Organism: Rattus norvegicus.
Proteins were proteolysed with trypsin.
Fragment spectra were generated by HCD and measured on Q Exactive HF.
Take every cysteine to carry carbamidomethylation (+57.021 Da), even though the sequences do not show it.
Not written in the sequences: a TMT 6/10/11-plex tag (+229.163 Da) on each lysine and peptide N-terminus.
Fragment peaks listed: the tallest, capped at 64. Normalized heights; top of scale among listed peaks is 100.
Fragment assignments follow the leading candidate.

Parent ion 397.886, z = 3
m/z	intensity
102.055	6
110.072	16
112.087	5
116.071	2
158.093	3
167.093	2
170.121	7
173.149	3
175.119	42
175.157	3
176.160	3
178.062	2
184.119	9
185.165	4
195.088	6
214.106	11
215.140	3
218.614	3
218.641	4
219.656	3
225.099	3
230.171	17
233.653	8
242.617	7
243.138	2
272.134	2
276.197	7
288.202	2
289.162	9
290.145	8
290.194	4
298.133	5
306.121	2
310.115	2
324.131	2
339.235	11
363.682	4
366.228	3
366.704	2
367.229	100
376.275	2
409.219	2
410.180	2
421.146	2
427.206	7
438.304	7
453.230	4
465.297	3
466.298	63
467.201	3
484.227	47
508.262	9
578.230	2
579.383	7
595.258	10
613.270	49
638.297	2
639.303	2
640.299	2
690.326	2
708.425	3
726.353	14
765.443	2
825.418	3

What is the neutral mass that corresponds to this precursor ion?
1190.636 Da, found by subtracting 1.00728 from the m/z and multiplying the difference by 3.

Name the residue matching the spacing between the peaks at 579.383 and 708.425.
Measured gap 129.042 versus residue mass 129.043: a match to glutamate (E).

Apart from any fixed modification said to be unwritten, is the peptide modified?
Nope.

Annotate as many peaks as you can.
b1	367.229
b2	466.298
y5	613.270
y4	484.227
y1	175.119
whole tag	230.171
H immonium	110.072
y6	726.353
a1	339.235
y3(2+)	214.106
y5-H2O	595.258
b1(2+)	184.119
y2	290.145
b2(2+)	233.653
y4(2+)	242.617
b3	579.383
a2	438.304
y3	427.206
internal GH	195.088
E immonium	102.055
y5-H2O(2+)	298.133
R-NH3 immonium	112.087
y6(2+)	363.682
b3(2+)	290.194
y4-NH3	467.201
y7	825.418
y1-NH3	158.093
b4	708.425
internal EGH-H2O	306.121
b5	765.443
internal GH-CO	167.093
y3-NH3	410.180
internal EGH	324.131
y2-H2O	272.134
internal GHD	310.115

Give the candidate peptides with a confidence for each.
HVLEGHDR, 99%

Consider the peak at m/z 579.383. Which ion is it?
That's b3 at m/z 579.383, in other words the first 3 residues (HVL), charge 1+.

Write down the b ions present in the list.
b1, b2, b3, b4 and b5.

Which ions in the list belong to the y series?
y1, y2, y3, y4, y5, y6 and y7.

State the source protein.
Coatomer subunit alpha (Copa, G3V6T1), residues 202 to 209 (other genes whose proteins hold it: 1).